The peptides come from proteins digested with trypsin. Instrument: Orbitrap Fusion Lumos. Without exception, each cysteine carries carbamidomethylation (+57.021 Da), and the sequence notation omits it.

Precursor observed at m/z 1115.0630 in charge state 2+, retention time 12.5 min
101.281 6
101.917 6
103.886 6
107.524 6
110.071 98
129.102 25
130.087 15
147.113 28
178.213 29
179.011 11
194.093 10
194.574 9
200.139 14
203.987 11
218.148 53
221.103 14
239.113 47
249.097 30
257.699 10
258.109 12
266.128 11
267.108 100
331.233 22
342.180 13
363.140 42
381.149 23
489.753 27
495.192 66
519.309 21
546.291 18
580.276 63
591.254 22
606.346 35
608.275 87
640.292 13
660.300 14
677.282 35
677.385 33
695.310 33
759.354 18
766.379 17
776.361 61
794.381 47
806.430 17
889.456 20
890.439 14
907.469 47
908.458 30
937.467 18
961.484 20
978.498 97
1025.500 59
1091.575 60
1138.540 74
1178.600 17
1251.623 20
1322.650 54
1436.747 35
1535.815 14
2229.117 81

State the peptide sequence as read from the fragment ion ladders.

Precursor: m/z 1115.0630; charge: 2+; neutral mass: 2228.111 Da.

y ions: C-terminus first, starting mass water plus a proton (19.018):
y1 147.113: +128.095 = K
y2 218.148: +71.035 = A
y3 331.233: +113.085 = L/I
y5 519.309: +188.076 = perhaps G + M, or S + T (order unknown)
y6 606.346: +87.037 = S
y7 677.385: +71.039 = A
y8 806.430: +129.045 = E
y9 937.467: +131.037 = M
y11 1138.540: +201.073 = perhaps N + S (order unknown)
y12 1251.623: +113.083 = L/I
y13 1322.650: +71.027 = A
Going from the last y ion to the whole peptide (MH+): 906.47 = unidentified residues

b ions, from the N-terminus, starting at a proton (1.007):
b2 267.108: +266.101 = perhaps E + H (order unknown)
b3 381.149: +114.041 = N
b4 495.192: +114.043 = N
b5 608.275: +113.083 = L/I
b6 695.310: +87.035 = S
b7 794.381: +99.071 = V
b8 907.469: +113.088 = L/I
b9 978.498: +71.029 = A
b10 1091.575: +113.077 = L/I
b11 1178.600: +87.025 = S

Between the cleavages of b 1178.600 and y 937.467, by the precursor mass: 114.06 = N

Reading, N- to C-terminus: [266.101]NNLSVLALSNMEAS[188.076]LAK (unresolved stretches are given as masses). Each L may be isoleucine.

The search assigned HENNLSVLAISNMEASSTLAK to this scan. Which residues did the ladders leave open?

HE accounts for the 266.101 gap (calc. 266.102).
ST accounts for the 188.076 gap (calc. 188.080).
The whole peptide comes to 2228.111 Da, against 2228.111 measured.

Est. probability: 99%
Assigned peaks:
147.113 y1
218.148 y2
331.233 y3
519.309 y5
606.346 y6
677.385 y7
806.430 y8
937.467 y9
1138.540 y11
1251.623 y12
1322.650 y13
267.108 b2
381.149 b3
495.192 b4
608.275 b5
695.310 b6
794.381 b7
907.469 b8
978.498 b9
1091.575 b10
546.291 b10 2+
1178.600 b11
129.102 y1-H2O
130.087 y1-NH3
200.139 y2-H2O
249.097 b2-H2O
363.140 b3-H2O
591.254 b5-NH3
776.361 b7-H2O
889.456 b8-H2O
890.439 b8-NH3
961.484 b9-NH3
239.113 a2
766.379 a7
2229.117 prec
110.071 imm(H)